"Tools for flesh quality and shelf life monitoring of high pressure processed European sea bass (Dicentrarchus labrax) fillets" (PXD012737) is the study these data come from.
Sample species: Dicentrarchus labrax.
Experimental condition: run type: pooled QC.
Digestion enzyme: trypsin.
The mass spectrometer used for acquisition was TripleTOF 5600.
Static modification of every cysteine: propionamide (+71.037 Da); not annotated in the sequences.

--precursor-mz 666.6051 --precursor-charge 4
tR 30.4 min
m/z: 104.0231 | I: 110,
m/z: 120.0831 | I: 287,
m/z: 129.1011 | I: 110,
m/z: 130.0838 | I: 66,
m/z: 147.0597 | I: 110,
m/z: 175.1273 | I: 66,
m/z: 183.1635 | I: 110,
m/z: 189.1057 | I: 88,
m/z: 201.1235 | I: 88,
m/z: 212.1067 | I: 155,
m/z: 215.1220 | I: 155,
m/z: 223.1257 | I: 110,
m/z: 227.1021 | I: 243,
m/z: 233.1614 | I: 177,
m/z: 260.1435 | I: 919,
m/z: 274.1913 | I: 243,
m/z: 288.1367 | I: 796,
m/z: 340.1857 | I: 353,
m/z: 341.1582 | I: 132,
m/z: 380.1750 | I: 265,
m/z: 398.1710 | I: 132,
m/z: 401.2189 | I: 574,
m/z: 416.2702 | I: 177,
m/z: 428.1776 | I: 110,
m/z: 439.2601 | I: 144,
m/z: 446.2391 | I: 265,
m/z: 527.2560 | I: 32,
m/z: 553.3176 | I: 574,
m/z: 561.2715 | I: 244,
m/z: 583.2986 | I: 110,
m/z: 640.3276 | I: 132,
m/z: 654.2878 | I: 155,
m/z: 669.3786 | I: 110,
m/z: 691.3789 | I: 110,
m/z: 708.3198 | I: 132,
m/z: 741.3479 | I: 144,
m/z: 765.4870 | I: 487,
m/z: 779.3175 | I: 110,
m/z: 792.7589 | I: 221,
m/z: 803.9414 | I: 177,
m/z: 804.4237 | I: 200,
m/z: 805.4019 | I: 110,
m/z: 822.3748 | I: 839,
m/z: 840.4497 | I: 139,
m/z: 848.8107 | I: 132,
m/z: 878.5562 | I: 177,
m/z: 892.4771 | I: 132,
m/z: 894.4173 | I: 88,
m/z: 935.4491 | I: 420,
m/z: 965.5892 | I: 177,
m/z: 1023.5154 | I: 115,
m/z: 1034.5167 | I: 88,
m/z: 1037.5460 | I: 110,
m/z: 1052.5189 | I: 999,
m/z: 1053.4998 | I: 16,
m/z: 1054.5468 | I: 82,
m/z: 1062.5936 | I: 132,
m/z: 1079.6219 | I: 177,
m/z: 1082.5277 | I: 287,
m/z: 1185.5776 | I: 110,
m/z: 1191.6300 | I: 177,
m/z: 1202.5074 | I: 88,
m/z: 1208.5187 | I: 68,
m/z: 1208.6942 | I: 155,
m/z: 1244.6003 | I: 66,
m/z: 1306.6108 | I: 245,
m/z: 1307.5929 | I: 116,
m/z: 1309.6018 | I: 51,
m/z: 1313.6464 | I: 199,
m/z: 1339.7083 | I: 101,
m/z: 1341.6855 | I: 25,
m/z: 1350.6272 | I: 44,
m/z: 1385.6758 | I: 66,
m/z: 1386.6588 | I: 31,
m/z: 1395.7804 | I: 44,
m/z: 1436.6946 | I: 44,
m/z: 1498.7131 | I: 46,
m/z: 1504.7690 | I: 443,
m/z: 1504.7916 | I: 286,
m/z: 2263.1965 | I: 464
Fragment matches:
- y4, 553.32
- y6 +VI, 765.49
- y7 +L, 878.56
- y8 +S, 965.59
- y9 +N, 1079.62
- y10 +E, 1208.69
- y11 +M, 1339.71
- y14^2 +PGL, 803.94
- y20, 2263.20
- y21^3 +I, 792.76
- b2 +CL, 288.14
- b3 +I, 401.22
- b6 +PNE, 741.35
- y9-17, 1062.59
- y10-17, 1191.63
- a1, 147.06
- a2, 260.14
- int PNES, 428.18
First choice: CLIPNESKTPGLMENSLVIHQLR
Confidence in the match: 99%
Modifications: only the fixed ones | Precursor mass error: -0.8 ppm | Share of listed intensity explained: 35% | Cleavages seen: 11 of 22 | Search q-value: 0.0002 | Order taken from the database: C1-L2, P4-E6, S7-T9, P10-L12, V18-I19, H20-R23